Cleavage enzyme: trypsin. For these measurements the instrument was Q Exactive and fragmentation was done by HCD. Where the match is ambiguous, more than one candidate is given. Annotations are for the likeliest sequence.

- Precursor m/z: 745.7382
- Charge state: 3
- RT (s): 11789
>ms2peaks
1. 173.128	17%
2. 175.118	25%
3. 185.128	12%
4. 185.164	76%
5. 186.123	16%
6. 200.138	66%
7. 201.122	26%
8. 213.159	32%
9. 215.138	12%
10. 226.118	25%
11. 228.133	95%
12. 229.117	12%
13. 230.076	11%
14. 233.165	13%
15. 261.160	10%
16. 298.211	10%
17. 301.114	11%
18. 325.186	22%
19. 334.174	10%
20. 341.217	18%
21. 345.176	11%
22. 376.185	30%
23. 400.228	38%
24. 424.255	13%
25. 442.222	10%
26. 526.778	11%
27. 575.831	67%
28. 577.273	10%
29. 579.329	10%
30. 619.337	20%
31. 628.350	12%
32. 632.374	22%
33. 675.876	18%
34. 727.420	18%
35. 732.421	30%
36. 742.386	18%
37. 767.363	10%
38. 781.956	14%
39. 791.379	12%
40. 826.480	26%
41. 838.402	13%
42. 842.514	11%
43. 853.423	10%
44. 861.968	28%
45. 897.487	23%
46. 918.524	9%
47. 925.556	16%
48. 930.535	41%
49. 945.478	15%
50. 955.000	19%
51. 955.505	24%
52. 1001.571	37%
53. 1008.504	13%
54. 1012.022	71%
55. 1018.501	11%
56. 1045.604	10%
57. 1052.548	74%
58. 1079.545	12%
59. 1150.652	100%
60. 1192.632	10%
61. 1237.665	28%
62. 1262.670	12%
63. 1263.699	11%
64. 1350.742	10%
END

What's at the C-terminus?
Arginine, symbol R.

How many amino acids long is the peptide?
A total of 20 residues.

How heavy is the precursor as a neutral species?
2234.193 Da, obtained as 3 × (m/z − 1.00728).

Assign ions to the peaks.
185.164 [a2+]; 1052.548 [y9+]; 1012.022 [y18++]; 213.159 [b2+]; 732.421 [y13++]; 861.968 [y15++]; 1237.665 [y11+]; 175.118 [y1+]; 955.505 [y8+]; 897.487 [y16++]; 619.337 [y11++]; 955.000 [y17++]; 742.386 [y6+]; 675.876 [y12++]; 781.956 [y14++]; 526.778 [y9++]; 301.114 [int NDA]; 1350.742 [y12+]

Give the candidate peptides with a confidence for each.
LVNDAC(cam)VLLGKPNVYGSIFR, 99%

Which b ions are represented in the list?
b2.

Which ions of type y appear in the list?
y1, y6, y8, y9, y11, y12, y13, y14, y15, y16, y17 and y18.